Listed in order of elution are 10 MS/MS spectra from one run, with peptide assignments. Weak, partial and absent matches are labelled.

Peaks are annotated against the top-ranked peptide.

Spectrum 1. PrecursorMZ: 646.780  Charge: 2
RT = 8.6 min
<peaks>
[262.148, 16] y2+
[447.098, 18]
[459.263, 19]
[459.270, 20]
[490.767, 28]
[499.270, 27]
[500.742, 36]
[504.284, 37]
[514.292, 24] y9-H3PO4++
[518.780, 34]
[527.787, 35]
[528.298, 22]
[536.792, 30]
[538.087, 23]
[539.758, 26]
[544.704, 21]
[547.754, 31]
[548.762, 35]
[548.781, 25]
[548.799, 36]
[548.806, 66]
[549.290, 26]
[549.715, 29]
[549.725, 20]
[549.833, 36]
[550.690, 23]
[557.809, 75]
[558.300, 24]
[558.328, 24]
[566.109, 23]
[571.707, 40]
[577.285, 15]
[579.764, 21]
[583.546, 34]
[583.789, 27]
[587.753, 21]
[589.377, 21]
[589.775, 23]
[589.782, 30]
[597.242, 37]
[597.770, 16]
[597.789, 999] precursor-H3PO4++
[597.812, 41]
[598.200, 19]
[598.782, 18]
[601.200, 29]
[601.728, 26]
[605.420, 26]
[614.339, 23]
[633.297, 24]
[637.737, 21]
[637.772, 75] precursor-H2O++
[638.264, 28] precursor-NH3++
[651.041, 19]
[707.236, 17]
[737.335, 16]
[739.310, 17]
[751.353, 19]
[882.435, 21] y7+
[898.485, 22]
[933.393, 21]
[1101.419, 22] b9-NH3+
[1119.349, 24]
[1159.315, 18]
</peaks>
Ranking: {"S[+79.9663]RSRTS[+79.9663]PVSR": "toss-up, 50%", "S[+79.9663]RSRTSPVS[+79.9663]R": "long shot, 15%", "S[+79.9663]RS[+79.9663]RTSPVSR": "long shot, 10%", "S[+79.9663]RSRT[+79.9663]SPVSR": "long shot, 5%", "none of these": "long shot, 20%"}

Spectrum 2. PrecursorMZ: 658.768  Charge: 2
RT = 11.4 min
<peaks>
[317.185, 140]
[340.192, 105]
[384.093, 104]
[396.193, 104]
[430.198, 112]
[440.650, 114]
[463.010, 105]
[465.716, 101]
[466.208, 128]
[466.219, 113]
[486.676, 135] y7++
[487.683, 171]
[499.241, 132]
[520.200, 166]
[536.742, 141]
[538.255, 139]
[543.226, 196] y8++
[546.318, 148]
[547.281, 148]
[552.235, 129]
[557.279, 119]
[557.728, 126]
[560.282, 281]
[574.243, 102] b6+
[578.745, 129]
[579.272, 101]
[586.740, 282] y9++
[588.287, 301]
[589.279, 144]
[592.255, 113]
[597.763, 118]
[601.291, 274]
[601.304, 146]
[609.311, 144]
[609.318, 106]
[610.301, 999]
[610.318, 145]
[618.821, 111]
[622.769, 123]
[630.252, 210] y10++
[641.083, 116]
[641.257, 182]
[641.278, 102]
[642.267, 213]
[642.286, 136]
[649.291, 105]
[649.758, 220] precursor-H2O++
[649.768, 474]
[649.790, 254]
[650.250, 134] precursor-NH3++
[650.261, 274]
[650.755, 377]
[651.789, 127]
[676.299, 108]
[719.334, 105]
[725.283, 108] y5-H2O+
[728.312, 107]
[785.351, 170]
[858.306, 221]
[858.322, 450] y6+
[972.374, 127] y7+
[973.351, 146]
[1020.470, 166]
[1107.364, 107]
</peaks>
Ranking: {"GSSLNDTY[+79.9663]HSR": "near certain, 98%"}

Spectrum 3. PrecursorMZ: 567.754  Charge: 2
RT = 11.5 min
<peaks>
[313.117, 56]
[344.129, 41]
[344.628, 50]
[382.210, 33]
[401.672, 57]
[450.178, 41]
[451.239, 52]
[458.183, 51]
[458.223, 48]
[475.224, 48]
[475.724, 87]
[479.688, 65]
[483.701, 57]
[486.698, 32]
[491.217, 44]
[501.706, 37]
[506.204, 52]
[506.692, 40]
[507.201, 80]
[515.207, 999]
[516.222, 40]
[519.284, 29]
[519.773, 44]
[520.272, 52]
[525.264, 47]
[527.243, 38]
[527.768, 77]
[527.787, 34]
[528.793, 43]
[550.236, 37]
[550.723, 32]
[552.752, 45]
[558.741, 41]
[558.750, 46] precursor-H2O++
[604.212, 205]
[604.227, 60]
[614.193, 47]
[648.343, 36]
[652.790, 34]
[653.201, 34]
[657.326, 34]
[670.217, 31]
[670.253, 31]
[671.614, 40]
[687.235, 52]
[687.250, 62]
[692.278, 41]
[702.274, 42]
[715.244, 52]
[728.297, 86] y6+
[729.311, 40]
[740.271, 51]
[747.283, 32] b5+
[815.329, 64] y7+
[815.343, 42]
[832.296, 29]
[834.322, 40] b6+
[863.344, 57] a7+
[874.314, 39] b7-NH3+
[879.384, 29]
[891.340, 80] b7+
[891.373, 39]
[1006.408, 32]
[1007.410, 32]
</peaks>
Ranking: {"YRSPY[+79.9663]SGPK": "very likely, 90%"}

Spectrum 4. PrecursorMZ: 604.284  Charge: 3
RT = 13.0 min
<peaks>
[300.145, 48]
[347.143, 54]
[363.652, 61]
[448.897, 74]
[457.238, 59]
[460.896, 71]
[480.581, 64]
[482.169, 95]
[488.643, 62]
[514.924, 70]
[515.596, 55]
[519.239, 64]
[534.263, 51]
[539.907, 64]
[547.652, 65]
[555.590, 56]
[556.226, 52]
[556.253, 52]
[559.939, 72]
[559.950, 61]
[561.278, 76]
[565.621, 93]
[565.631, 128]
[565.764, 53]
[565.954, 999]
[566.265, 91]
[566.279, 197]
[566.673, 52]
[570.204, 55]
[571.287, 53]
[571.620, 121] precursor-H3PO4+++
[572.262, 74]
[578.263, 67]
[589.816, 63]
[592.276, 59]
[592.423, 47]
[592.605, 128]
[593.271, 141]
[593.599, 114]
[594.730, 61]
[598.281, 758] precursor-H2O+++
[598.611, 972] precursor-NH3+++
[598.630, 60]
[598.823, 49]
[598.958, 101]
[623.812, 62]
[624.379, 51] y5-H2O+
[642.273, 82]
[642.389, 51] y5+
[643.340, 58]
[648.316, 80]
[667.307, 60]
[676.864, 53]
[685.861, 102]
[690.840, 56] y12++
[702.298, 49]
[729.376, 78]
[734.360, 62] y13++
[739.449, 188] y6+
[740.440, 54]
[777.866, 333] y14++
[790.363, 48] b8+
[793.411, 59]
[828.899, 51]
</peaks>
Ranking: {"QQSSSSKGDS[+79.9663]PELKPR": "toss-up, 60%", "QQSSSS[+79.9663]KGDSPELKPR": "long shot, 10%", "QQSSS[+79.9663]SKGDSPELKPR": "long shot, 10%", "none of these": "long shot, 20%"}

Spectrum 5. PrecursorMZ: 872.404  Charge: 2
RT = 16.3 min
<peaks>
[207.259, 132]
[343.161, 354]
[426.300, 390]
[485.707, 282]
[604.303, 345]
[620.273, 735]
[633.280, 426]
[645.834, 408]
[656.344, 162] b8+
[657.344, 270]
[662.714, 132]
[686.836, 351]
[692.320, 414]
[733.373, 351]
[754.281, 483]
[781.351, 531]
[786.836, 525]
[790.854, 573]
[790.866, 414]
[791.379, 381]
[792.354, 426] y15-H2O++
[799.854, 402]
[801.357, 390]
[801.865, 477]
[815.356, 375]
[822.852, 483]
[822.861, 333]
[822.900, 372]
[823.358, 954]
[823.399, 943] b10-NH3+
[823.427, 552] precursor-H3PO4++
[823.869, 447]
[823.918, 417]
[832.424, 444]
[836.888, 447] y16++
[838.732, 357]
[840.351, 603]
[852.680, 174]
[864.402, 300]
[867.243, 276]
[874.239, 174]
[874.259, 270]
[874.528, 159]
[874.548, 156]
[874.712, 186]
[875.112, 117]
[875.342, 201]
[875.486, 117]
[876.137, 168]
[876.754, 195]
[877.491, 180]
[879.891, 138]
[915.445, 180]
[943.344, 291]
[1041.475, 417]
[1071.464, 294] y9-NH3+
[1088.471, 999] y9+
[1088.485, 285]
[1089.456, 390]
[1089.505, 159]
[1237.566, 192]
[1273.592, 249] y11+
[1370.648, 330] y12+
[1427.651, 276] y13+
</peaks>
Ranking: {"AASSGPGKPSGLQY[+79.9663]ESK": "very likely, 90%"}

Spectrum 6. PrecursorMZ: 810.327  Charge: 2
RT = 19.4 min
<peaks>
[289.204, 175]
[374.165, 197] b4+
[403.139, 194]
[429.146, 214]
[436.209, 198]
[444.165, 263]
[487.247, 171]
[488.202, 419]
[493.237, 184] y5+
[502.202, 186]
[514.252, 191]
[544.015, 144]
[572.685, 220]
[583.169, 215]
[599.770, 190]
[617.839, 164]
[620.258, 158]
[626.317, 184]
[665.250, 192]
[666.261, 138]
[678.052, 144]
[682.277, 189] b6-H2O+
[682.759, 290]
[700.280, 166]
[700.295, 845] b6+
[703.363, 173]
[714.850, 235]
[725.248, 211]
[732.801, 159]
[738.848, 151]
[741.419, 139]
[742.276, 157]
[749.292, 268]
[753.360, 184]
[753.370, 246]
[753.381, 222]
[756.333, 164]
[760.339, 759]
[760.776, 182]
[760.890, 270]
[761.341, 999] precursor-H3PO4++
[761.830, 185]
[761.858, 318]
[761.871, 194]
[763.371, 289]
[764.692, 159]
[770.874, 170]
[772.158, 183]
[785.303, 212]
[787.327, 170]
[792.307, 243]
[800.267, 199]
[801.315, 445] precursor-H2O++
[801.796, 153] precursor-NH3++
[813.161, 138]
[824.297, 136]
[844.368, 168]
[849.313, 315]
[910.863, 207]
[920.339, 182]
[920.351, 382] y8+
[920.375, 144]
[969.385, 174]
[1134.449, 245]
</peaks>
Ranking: {"GTSQYYPSY[+79.9663]SGSSR": "toss-up, 50%", "GTSQYYPS[+79.9663]YSGSSR": "long shot, 5%", "none of these": "toss-up, 45%"}

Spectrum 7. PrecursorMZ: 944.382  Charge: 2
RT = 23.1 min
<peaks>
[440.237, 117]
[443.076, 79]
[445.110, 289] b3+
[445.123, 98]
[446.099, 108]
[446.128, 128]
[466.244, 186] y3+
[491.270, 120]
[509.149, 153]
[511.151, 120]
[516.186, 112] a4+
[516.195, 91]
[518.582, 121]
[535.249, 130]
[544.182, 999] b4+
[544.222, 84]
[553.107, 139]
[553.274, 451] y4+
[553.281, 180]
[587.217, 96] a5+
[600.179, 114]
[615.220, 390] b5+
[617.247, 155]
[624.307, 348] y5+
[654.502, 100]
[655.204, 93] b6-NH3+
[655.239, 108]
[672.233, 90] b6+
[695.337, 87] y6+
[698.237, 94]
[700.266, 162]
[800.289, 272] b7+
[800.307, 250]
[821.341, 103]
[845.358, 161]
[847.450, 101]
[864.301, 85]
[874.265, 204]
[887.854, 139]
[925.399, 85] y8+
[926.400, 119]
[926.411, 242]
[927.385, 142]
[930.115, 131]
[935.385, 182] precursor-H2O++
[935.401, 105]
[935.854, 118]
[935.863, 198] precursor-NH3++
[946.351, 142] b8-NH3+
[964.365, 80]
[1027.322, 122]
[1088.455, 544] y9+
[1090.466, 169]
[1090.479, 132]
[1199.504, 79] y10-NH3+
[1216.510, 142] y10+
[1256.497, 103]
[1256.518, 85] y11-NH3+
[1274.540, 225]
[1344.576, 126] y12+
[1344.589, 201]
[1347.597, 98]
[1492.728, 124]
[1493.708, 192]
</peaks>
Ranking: {"NSY[+79.9663]VAGQYDDAASYQR": "near certain, 99%"}

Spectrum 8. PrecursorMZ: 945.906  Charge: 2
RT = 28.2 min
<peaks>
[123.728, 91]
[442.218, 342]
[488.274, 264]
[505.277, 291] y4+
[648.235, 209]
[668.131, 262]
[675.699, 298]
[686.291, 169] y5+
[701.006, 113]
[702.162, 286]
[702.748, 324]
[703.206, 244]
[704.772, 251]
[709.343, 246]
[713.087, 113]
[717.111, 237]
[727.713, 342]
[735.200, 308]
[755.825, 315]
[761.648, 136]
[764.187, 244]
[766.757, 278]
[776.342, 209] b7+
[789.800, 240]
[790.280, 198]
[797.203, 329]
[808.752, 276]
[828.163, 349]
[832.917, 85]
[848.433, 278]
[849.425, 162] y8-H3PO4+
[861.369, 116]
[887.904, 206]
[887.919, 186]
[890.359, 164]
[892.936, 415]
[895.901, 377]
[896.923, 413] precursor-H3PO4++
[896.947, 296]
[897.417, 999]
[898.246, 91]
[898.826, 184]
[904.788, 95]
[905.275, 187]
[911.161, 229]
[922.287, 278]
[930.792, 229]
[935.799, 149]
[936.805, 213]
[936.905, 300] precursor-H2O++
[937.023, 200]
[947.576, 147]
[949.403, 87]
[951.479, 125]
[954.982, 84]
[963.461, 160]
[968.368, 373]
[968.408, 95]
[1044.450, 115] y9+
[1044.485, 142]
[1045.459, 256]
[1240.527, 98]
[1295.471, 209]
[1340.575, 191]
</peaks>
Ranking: {"T[+79.9663]VLHTGSAPSSST[+79.9663]PFNK": "long shot, 20%", "TVLHT[+79.9663]GSAPSSST[+79.9663]PFNK": "long shot, 15%", "TVLHTGS[+79.9663]APSSST[+79.9663]PFNK": "long shot, 15%", "T[+79.9663]VLHTGSAPSSS[+79.9663]TPFNK": "long shot, 5%", "none of these": "toss-up, 45%"}

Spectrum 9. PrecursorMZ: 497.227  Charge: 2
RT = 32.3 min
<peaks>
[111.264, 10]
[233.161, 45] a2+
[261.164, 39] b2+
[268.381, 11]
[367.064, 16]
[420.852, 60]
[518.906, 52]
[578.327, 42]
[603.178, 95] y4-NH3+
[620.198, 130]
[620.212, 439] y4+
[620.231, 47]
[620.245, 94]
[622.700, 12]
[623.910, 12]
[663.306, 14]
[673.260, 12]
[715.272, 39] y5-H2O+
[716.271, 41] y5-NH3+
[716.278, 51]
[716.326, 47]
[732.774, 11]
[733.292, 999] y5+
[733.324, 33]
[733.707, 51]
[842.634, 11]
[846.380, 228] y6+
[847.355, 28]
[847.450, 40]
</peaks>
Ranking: {"FLISY[+79.9663]DR": "likely, 65%", "none of these": "long shot, 35%"}

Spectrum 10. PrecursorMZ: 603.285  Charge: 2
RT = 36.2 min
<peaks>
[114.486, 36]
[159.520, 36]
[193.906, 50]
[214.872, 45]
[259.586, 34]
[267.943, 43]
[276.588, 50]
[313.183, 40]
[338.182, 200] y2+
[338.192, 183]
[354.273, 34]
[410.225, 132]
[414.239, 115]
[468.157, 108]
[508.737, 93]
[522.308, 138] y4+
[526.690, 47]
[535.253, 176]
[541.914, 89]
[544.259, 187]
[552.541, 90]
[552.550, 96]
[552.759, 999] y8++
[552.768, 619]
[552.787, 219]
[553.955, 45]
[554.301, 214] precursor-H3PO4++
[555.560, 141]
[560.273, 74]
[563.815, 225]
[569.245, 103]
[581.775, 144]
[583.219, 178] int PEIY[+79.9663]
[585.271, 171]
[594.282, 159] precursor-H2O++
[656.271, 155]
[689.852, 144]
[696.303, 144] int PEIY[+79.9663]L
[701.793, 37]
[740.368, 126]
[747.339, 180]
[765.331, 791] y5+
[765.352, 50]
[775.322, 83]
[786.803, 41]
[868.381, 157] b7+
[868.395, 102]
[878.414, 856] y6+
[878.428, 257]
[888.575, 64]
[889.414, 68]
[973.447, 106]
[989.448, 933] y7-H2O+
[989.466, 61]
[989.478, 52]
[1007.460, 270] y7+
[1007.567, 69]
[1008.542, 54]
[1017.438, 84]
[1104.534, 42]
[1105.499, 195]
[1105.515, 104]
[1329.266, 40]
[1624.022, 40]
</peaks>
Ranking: {"TPEIY[+79.9663]LAYR": "near certain, 99%"}

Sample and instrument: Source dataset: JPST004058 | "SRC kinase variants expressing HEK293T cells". Sampled organism(s): Homo sapiens. The sample: strain: HEK293T; material: cell lysate; extract: TiO2 phosphopeptide enrichment. Protease: trypsin.